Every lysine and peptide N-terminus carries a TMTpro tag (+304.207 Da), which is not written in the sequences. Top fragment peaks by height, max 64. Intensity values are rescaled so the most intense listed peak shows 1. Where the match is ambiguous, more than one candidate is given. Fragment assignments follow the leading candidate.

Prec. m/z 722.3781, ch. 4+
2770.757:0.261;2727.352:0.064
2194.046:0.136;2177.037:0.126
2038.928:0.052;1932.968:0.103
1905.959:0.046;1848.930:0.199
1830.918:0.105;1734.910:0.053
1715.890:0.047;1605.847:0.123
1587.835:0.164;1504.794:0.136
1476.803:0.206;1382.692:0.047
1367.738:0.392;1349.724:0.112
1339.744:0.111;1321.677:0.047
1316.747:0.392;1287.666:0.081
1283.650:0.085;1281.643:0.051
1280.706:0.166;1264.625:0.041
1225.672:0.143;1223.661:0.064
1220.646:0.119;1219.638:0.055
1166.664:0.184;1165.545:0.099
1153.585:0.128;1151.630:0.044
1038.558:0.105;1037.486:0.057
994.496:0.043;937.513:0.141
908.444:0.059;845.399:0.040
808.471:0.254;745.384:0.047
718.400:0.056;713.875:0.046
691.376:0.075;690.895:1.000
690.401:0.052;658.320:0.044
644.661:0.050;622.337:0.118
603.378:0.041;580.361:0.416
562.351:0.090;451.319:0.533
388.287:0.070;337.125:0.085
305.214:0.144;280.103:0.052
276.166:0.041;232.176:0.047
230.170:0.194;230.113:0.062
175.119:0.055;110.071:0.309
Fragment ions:
m/z 451.319: y1
m/z 580.361: y2
m/z 808.471: y4
m/z 937.513: y5
m/z 1038.558: y6
m/z 1153.585: y7
m/z 1281.643: y8
m/z 1382.692: y9
m/z 1166.664: b5
m/z 1280.706: b6
m/z 1367.738: b7
m/z 1504.794: b8
m/z 1605.847: b9
m/z 1848.930: b11
m/z 2194.046: b14
m/z 562.351: y2-18
m/z 1264.625: y8-17
m/z 1349.724: b7-18
m/z 1587.835: b9-18
m/z 1715.890: b10-18
m/z 1830.918: b11-18
m/z 1339.744: a7
m/z 1476.803: a8
m/z 230.113: internal-TQ
m/z 110.071: immonium H
m/z 305.214: tag ion
Best match: KQGEDNSHTQDTEDLEK - secure, 99%
Chemical formula: C102[13C]21H199N27[15N]6O45
Monoisotopic mass: 2885.4824 Da
Precursor error: +0.3 ppm
Matched intensity: 52%
Bonds covered: 12 of 16
Neutral mass: 2885.483 Da
Order not shown by the fragments: K1-D5

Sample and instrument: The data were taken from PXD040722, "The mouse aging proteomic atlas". Species sampled: Mus musculus. Sample conditions: strain: C57BL/6J; genotype: wild type; mixed in run: ages 6, 15, 24 and 30 months. Protein digestion was performed with trypsin. Data were collected on Orbitrap Fusion Lumos.